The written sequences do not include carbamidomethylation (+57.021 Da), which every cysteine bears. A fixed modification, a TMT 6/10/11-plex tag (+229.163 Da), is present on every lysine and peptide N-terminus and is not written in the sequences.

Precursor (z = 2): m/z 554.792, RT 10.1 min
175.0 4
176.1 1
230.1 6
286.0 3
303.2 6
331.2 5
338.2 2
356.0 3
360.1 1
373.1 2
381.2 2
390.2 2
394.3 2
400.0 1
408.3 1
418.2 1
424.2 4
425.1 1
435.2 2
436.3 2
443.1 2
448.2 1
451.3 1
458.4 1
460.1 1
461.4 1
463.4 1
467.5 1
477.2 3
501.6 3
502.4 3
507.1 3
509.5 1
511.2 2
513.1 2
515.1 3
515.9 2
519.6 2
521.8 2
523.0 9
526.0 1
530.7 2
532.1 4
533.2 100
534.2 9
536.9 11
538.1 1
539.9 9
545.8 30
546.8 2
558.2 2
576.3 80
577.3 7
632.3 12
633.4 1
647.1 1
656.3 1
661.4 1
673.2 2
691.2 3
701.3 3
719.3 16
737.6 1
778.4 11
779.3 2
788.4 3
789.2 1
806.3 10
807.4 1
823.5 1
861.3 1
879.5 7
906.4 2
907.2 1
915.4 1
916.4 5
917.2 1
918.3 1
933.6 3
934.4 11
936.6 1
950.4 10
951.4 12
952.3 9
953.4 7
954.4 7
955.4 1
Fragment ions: 533.2 is b(3), 576.3 is y(5), 545.8 is precursor-H2O++, 719.3 is b(5), 632.3 is b(4), 778.4 is y(7), 934.4 is b(7), 806.3 is b(6), 534.2 is b(3) isotope, 577.3 is y(5) isotope, 331.2 is b(1), 916.4 is b(7)-H2O, 175.0 is y(1), 691.2 is y(6), 477.2 is y(4), 286.0 is y(2)-NH3, 701.3 is b(5)-H2O, 515.1 is b(3)-H2O, 788.4 is b(6)-H2O, 779.3 is y(7) isotope, 917.2 is b(7)-H2O isotope, 807.4 is b(6) isotope, 633.4 is b(4) isotope
What it could be:
#1 TSDVSSQR (99%)
Mods: only the fixed ones | Share of listed intensity explained: 64% | Cleavages seen: 7 of 7 | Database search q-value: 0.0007 | Protein: High affinity cAMP-specific and IBMX-insensitive 3',5'-cyclic phosphodiesterase 8A (Pde8a, O88502) | Organism: Mus musculus | Observed mass: 1107.569 Da | Order not shown by the fragments: none

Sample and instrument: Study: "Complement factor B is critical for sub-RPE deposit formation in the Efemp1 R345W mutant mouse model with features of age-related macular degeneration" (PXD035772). The sample is from Mus musculus. Proteolysis was carried out with trypsin. Acquired on Orbitrap Fusion Lumos with CID. Fragment tolerance: 0.5 m/z.